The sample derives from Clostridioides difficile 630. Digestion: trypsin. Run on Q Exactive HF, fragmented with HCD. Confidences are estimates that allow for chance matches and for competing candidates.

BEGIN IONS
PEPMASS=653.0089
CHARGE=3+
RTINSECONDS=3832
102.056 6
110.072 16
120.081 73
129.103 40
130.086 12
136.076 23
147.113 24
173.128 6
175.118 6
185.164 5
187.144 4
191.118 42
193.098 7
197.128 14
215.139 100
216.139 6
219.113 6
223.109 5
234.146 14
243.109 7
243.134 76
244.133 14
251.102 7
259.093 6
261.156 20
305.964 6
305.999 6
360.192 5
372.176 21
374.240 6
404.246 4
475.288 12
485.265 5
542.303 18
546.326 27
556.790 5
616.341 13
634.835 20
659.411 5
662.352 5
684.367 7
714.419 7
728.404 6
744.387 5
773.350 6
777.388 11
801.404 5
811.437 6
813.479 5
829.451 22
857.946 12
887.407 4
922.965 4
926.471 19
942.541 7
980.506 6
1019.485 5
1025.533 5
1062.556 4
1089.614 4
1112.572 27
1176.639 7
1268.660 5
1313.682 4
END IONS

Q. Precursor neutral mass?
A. The calculation (m/z − 1.00728) × 3 returns 1956.005 Da.

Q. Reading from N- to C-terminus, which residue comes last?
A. That is lysine (K).

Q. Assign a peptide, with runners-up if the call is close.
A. LEINSSHSFLNVNQLNK
Estimated confidence: 99%

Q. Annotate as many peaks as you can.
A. 102.056 (Imm-E) | 110.072 (Imm-H) | 120.081 (Imm-F) | 129.103 (y(1)-18) | 130.086 (y(1)-17) | 147.113 (y(1)) | 215.139 (a(2)) | 243.109 (internal-NQ) | 243.134 (b(2)) | 261.156 (y(2)) | 374.240 (y(3)) | 616.341 (y(5)) | 744.387 (y(13)^2) | 801.404 (y(14)^2) | 829.451 (y(7)) | 857.946 (y(15)^2) | 942.541 (y(8)) | 1089.614 (y(9)) | 1176.639 (y(10))

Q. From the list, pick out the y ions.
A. y1, y2, y3, y5, y7, y8, y9, y10, y13, y14 and y15.